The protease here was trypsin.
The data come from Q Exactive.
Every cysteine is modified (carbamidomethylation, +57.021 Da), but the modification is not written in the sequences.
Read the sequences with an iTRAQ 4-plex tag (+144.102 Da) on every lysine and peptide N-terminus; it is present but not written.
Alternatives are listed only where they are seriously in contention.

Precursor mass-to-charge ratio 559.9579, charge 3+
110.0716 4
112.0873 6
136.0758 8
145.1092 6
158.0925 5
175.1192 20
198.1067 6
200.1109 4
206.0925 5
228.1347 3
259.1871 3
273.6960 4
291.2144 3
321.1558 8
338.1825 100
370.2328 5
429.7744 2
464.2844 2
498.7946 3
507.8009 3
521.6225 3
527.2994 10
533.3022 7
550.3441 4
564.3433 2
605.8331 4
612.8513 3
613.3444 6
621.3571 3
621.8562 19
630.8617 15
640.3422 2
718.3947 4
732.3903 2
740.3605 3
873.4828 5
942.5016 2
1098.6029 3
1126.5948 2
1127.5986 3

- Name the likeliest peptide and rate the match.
  RS[+79.9663]PTKSSLDYR
ID confidence: probable
Also possible: n/a

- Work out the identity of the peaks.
  175.12 is y1, 338.18 is y2, 740.36 is y6, 605.83 is y9++, 158.09 is y1-NH3, 321.16 is y2-NH3, 640.34 is y10-H3PO4++, 370.23 is b2-H3PO4, 464.28 is b6-H3PO4++, 507.80 is b7-H3PO4++, 564.34 is b8-H3PO4++, 621.86 is b9-H3PO4++, 527.30 is precursor-H3PO4+++, 112.09 is imm. R-NH3, 136.08 is imm. Y, 145.11 is cleaved tag

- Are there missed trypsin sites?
  The peptide has 2, after R1 and K5.

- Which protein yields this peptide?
  RNA-binding protein 14 (Rbm14, Q8C2Q3), residues 626 to 636.

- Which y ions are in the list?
  y1, y2, y6 and y9.

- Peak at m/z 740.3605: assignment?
  The peak at m/z 740.3605 comes from y6, that is, the last 6 residues (SSLDYR), charge 1+.